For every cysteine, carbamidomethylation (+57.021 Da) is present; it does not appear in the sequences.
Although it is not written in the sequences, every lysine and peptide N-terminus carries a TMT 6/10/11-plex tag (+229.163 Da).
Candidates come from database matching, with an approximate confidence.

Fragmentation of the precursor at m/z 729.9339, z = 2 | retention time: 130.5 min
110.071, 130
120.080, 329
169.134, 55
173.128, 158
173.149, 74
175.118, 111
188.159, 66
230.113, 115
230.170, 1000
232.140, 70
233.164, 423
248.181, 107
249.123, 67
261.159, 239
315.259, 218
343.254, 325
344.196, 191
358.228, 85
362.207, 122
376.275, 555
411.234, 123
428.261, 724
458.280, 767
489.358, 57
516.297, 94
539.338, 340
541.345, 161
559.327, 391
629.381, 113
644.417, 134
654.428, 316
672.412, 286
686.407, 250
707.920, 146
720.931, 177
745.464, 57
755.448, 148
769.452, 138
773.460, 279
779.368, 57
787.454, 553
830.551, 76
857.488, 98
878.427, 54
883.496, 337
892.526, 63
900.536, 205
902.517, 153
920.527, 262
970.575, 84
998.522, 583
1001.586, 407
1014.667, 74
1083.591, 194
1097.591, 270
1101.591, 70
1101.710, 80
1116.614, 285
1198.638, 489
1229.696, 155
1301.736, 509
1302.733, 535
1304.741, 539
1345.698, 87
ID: LDTITFYK - 0.99
Modified residues: only the fixed ones; Formula: C64[13C]8H113N11[15N]2O18; Theoretical neutral mass: 1457.8536 Da; Mass error: -0.2 ppm; Matched intensity: 50%; Backbone bonds with an ion: 7 of 7; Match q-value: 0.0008; Protein match: Endoplasmic reticulum resident protein 29 (ERP29, A0ABI8AEB0); Position in protein: 41-48; Species: Felis catus; Peptide ends: one end was not made by the enzyme; Order not fixed by the main ion series: none
Peak labels: 120.080: imm F, 230.170: intact tag, 249.123: TF internal, 315.259: a_1, 343.254: b_1, 344.196: ITF-H2O internal, 362.207: ITF internal, 376.275: y_1, 458.280: b_2, 539.338: y_2, 559.327: b_3, 644.417: a_4, 672.412: b_4, 686.407: y_3, 720.931: precursor-H2O++, 745.464: a_5, 755.448: b_5-H2O, 773.460: b_5, 787.454: y_4, 900.536: y_5, 902.517: b_6-H2O, 920.527: b_6, 1001.586: y_6, 1083.591: b_7, 1116.614: y_7

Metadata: The biological source of the sample is Felis catus. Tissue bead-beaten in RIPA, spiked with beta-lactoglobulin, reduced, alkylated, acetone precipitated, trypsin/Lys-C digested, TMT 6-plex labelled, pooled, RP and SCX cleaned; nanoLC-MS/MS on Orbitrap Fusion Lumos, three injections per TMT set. The sample: material: kidney cortex. The peptides come from proteins digested with trypsin. What were the spectra measured on? Orbitrap Fusion Lumos.